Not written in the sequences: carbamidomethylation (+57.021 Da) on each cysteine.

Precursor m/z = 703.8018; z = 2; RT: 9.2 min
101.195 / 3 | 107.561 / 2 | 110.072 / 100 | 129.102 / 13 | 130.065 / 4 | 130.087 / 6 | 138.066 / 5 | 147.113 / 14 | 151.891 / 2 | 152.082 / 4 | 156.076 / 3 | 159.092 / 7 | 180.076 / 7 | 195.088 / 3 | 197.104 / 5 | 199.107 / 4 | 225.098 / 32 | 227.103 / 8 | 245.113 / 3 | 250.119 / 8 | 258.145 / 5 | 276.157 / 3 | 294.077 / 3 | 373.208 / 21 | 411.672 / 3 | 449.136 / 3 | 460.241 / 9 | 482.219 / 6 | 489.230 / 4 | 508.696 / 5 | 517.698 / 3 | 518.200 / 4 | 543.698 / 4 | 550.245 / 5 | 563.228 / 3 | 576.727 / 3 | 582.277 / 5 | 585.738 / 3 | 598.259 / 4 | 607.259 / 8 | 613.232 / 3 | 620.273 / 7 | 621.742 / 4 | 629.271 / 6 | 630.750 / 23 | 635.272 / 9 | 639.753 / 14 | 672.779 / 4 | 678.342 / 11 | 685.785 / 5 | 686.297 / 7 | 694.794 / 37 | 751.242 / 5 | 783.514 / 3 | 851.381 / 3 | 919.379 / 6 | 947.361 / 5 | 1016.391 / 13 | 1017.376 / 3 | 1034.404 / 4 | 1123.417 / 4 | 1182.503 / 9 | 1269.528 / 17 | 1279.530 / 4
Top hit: HSCNTEPVSPEK + a sodium ion in place of a proton (+21.982 Da) (site open) (prob. 0.90)
Source protein: Alpha-2-HS-glycoprotein 1 (ahsg1, A0A1S3KKE9)
Taxon: Salmo salar
Explained peaks: 110.072 is H immonium; 129.102 is y1-H2O; 130.087 is y1-NH3; 147.113 is y1; 197.104 is a2; 199.107 is int(PE-CO); 225.098 is b2; 227.103 is int(PE); 258.145 is y2-H2O; 276.157 is y2; 373.208 is y3; 460.241 is y4; 508.696 is b9-H2O^2; 517.698 is b9^2; 518.200 is b9^2 M+1; 621.742 is b11-H2O^2; 630.750 is b11^2; 635.272 is y11^2; 694.794 is precursor-H2O^2; 751.242 is b6; 947.361 is b8; 1016.391 is b9-H2O; 1017.376 is b9-NH3; 1034.404 is b9; 1182.503 is y10; 1269.528 is y11

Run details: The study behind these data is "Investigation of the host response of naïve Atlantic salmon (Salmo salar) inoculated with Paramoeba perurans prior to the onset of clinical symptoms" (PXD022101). The biological material was derived from Salmo salar. Experimental condition: material: blood serum. Protease used: trypsin. Acquired on Q Exactive with HCD.